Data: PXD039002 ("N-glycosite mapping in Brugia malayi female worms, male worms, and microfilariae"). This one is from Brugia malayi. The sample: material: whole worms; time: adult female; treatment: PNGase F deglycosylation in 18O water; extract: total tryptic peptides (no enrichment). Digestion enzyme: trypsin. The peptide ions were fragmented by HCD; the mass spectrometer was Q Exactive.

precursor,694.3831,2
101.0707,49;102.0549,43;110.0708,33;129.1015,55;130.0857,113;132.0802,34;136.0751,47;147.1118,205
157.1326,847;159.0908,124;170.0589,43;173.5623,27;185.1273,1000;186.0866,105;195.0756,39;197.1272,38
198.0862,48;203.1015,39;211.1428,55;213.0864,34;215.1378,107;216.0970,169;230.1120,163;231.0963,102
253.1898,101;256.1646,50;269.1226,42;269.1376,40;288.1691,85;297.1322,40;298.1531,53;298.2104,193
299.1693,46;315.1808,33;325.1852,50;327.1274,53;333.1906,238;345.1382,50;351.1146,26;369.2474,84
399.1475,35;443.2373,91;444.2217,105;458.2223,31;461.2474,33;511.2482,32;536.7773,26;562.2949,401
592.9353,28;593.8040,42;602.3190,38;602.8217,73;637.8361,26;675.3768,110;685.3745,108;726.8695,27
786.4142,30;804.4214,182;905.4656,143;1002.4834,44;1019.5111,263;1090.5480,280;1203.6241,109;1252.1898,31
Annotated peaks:
147.1118	y1
333.1906	y2
461.2474	y3
562.2949	y4
675.3768	y5
804.4214	y6
905.4656	y7
1019.5111	y8
1090.5480	y9
1203.6241	y10
602.3190	y10²⁺
637.8361	y11²⁺
185.1273	b2
298.2104	b3
369.2474	b4
129.1015	y1-H2O
130.0857	y1-NH3
315.1808	y2-H2O
443.2373	y3-H2O
444.2217	y3-NH3
786.4142	y6-H2O
1002.4834	y8-NH3
593.8040	y10-NH3²⁺
157.1326	a2
685.3745	prec-H2O²⁺
186.0866	internal AN
197.1272	internal IT-H2O
198.0862	internal NT-H2O
203.1015	internal TE-CO
213.0864	internal TE-H2O
215.1378	internal IT
216.0970	internal NT
230.1120	internal TQ
231.0963	internal TE
256.1646	internal ALA
299.1693	internal LAN
327.1274	internal NTE-H2O
345.1382	internal NTE
458.2223	internal NTEI
101.0707	imm(Q)
102.0549	imm(E)
159.0908	imm(W)
Peptide call: LALANTEITQWK [99%]
Molecular formula: C63H102N16O19
Error: +0.7 ppm
Intensity explained: 86%
Order not fixed by the main ion series: none